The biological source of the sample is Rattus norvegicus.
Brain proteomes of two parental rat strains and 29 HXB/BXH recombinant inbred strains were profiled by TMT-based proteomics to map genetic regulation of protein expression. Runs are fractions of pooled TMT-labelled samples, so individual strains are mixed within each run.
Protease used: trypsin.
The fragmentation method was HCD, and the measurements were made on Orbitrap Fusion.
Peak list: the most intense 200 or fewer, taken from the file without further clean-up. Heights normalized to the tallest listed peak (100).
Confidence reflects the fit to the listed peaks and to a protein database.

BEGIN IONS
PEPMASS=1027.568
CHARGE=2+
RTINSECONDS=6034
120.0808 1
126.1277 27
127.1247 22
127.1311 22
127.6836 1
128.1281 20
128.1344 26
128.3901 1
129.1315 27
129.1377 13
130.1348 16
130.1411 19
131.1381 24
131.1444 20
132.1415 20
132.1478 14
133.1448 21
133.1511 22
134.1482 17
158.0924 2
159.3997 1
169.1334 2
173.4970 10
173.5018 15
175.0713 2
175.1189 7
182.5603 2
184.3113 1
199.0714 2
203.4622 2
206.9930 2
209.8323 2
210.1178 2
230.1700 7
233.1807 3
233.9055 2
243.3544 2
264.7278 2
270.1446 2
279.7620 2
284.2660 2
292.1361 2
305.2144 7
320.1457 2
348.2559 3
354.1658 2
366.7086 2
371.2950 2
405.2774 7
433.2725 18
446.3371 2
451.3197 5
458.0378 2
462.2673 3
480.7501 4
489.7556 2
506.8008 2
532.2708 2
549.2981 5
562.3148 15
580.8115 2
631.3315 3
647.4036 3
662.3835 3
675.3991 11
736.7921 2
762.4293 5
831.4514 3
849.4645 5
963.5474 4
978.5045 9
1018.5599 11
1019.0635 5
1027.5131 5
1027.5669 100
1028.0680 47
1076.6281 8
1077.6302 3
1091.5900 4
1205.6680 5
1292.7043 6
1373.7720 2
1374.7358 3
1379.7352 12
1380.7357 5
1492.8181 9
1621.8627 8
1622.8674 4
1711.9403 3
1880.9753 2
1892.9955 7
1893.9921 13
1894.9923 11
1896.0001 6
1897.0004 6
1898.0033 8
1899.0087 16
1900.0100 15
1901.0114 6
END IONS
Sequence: [TMTpro]-QELSSELSTLLSSLSR
Reliability: 99%
PTMs: a TMTpro tag on the N-terminus; Matched intensity: 77%; Bond coverage: 11 of 15; Source protein: Nucleoporin NUP188 (Nup188, F1LRC6); Protein's organism: Rattus norvegicus; Order not fixed by the main ion series: S8-L10, S13-S15
Ion assignments:
175.12,y1
462.27,y4
549.30,y5
662.38,y6
963.55,y9
1076.63,y10
1205.67,y11
1292.70,y12
1379.74,y13
1492.82,y14
1621.86,y15
433.27,b1
562.31,b2
675.40,b3
762.43,b4
849.46,b5
978.50,b6
1091.59,b7
158.09,y1-NH3
532.27,y5-NH3
831.45,b5-H2O
1374.74,b10-H2O
405.28,a1
647.40,a3
1018.56,precursor-H2O^2
1027.57,precursor^2
175.07,int(SS)
305.21,cleaved tag
126.13,tag reporter
127.12,tag reporter
127.13,tag reporter
128.13,tag reporter
128.13,tag reporter
129.13,tag reporter
129.14,tag reporter
130.13,tag reporter
130.14,tag reporter
131.14,tag reporter
131.14,tag reporter
132.14,tag reporter
132.15,tag reporter
133.14,tag reporter
133.15,tag reporter
134.15,tag reporter
1019.06,precursor-H2O^2 13C
1028.07,precursor^2 13C
1077.63,y10 13C
1380.74,y13 13C
1622.87,y15 13C